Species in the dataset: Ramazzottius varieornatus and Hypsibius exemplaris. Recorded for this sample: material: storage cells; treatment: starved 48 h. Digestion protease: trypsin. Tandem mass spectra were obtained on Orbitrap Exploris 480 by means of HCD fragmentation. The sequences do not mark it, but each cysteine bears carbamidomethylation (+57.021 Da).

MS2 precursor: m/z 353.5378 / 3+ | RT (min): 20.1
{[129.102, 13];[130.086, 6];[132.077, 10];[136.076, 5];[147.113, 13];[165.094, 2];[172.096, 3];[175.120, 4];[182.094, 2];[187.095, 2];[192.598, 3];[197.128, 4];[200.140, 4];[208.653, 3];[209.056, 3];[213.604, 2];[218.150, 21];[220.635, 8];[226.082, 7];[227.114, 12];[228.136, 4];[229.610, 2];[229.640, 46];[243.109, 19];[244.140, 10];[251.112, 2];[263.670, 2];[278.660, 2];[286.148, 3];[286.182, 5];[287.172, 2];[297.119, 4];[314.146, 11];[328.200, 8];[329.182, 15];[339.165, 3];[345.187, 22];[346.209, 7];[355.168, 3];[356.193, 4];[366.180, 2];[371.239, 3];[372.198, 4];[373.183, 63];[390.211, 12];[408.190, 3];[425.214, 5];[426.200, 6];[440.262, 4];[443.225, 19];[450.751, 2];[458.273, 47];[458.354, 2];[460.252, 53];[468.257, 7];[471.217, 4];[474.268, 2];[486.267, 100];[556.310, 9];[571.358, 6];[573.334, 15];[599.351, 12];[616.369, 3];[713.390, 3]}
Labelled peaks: 129.102 y1-H2O; 130.086 y1-NH3; 147.113 y1; 165.094 y3-NH3(2+); 187.095 b3(2+); 200.140 y2-H2O; 218.150 y2; 227.114 b2-NH3; 228.136 int LN; 243.109 int NQ; 244.140 b2; 278.660 y5-NH3(2+); 287.172 y5(2+); 314.146 int NQA; 328.200 y3-H2O; 329.182 y3-NH3; 345.187 a3; 346.209 y3; 356.193 int LNQ; 373.183 b3; 443.225 y4-NH3; 458.273 a4; 460.252 y4; 468.257 b4-H2O; 486.267 b4; 556.310 y5-NH3; 571.358 a5; 573.334 y5; 599.351 b5; 713.390 b6
Likeliest peptide: SREILNQAK
Reliability: 99%
Other possibilities: none
Elemental formula: C44H79N15O15
Precursor error: +3.4 ppm
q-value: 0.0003
Species: Ramazzottius varieornatus
Measured neutral mass: 1057.592 Da